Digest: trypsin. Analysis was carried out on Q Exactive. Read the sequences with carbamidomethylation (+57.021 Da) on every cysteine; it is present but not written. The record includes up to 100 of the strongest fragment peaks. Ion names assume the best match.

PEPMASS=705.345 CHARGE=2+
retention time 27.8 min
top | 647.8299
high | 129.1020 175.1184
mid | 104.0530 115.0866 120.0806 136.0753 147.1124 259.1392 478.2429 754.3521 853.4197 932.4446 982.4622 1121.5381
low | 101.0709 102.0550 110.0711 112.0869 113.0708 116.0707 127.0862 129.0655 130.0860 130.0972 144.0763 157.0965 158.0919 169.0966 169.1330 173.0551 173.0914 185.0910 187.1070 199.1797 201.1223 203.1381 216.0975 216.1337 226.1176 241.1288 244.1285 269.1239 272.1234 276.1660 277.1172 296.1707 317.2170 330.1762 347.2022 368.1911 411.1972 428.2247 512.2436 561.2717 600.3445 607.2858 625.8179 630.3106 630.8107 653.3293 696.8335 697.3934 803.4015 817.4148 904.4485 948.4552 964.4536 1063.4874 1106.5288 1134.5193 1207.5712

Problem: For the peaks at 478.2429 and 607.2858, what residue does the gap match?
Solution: Measured gap 129.0429 versus residue mass 129.0426: a match to glutamate (E).

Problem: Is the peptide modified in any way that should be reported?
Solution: No modifications to list.

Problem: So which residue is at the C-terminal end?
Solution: R = arginine.

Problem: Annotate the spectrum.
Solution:
175.1184 y_1 +R
276.1660 y_2 +T
347.2022 y_3 +A
478.2429 y_4 +M
607.2858 y_5 +E
754.3521 y_6 +F
853.4197 y_7 +V
982.4622 y_8 +E
647.8299 y_11²⁺ +GVR
173.0551 b_2 +DG
272.1234 b_3 +V
428.2247 b_4 +R
803.4015 b_7 +EVF
932.4446 b_8 +E
1063.4874 b_9 +M
1134.5193 b_10 +A
158.0919 y_1-NH3
259.1392 y_2-NH3
330.1762 y_3-NH3
964.4536 y_8-H2O
1121.5381 y_9-NH3
561.2717 y_9-NH3²⁺
411.1972 b_4-NH3
244.1285 a_3
904.4485 a_8
1106.5288 a_10
696.8335 prec-NH3²⁺
129.1020 int(GV-CO)
157.0965 int(GV)
173.0914 int(AT)
277.1172 int(FE)
102.0550 imm E
104.0530 imm M
112.0869 imm R-NH3
120.0806 imm F

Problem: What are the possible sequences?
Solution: DGVREVFEMATR
Match probability: 99%

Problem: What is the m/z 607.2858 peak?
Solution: Identity of m/z 607.2858: y_5 - the last 5 residues (EMATR), charge 1+.

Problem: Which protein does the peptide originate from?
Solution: Ras homolog family member A (RHOA, A0A3Q2HPM2), residues 193 to 204 (other genes whose proteins hold it: 1).

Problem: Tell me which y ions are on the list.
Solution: y1, y2, y3, y4, y5, y6, y7, y8 and y11.